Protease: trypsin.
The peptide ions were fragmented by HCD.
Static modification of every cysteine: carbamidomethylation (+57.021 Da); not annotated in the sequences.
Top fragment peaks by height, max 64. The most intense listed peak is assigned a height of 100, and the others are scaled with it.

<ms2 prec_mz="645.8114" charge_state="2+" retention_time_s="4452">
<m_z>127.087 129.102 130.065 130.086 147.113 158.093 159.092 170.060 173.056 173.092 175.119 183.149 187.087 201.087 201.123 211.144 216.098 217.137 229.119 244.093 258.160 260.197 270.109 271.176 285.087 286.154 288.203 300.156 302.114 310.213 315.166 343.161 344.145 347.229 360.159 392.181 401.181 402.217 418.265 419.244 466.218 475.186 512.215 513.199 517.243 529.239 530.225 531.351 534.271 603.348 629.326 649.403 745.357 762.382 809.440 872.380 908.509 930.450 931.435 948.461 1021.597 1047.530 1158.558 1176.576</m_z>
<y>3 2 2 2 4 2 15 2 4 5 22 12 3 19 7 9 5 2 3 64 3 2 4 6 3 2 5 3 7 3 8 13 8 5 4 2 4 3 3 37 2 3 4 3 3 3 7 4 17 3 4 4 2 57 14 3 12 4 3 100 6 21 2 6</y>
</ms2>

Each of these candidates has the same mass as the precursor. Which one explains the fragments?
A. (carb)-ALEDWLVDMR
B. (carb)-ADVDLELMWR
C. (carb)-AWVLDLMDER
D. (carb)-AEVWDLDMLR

Option: D; peptide: (carb)-AEVWDLDMLR. Count of matched b and y ions: 2 for A, 2 for B, 2 for C and 12 for D.

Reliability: 99%
Explained peaks:
175.119 → y1
288.203 → y2
419.244 → y3
534.271 → y4
762.382 → y6
948.461 → y7
1047.530 → y8
1176.576 → y9
244.093 → b2
343.161 → b3
529.239 → b4
872.380 → b7
158.093 → y1-NH3
271.176 → y2-NH3
402.217 → y3-NH3
517.243 → y4-NH3
745.357 → y6-NH3
930.450 → y7-H2O
931.435 → y7-NH3
466.218 → y7-NH3²⁺
1158.558 → y9-H2O
216.098 → a2
315.166 → a3
201.123 → int(EV-CO)
229.119 → int(EV)
258.160 → int(VW-CO)
286.154 → int(VW)
302.114 → int(WD)
344.145 → int(DLD)
360.159 → int(LDM)
401.181 → int(VWD)
475.186 → int(DLDM)
530.225 → int(EVWD)
159.092 → immonium W